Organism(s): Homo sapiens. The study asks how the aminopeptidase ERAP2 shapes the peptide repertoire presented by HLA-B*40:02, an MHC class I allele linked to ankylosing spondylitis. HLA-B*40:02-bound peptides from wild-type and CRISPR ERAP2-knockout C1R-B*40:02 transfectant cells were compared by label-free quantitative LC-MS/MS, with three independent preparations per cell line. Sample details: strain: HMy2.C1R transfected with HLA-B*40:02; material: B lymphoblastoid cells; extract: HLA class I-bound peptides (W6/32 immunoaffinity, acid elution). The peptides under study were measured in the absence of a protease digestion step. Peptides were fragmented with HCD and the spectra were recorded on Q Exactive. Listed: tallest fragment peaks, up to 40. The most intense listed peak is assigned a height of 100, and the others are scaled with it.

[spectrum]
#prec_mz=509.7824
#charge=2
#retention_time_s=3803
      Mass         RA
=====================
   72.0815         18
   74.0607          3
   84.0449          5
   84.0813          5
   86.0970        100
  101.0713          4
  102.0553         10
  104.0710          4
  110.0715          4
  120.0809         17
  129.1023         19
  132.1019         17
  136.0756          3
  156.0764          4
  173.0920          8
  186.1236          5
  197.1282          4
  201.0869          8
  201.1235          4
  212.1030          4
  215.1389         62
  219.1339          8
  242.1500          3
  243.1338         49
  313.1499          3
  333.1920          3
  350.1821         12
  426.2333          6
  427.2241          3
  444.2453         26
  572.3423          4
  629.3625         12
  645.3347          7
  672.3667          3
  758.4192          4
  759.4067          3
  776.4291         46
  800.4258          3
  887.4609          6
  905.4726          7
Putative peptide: LEFGKPNTL, probability 0.99
Molecular formula: C47H75N11O14
Monoisotopic mass: 1017.5495 Da
Precursor error: +0.7 ppm
Share of listed intensity explained: 78%
Cleavages seen: 7 of 8
Protein match: HLA class II histocompatibility antigen, DM alpha chain (HLA-DMA, P28067)
Location: 137-145
Precursor neutral mass: 1017.550 Da
Residues whose order the peaks leave open: N7-T8
Ions assigned: {"immonium L/I": 86.0970, "a2": 215.1389, "b2": 243.1338, "y7": 776.4291, "y4": 444.2453, "y1": 132.1019, "immonium F": 120.0809, "y6": 629.3625, "immonium E": 102.0553, "y8": 905.4726, "b8": 887.4609, "y4-H2O": 426.2333, "immonium E-H2O": 84.0449, "immonium K-NH3": 84.0813, "int(GK)": 186.1236, "y7-H2O": 758.4192, "y5": 572.3423, "int(PN)": 212.1030, "b6": 672.3667, "y7-NH3": 759.4067, "immonium T": 74.0607, "int(PNT)": 313.1499, "int(FGK)": 333.1920}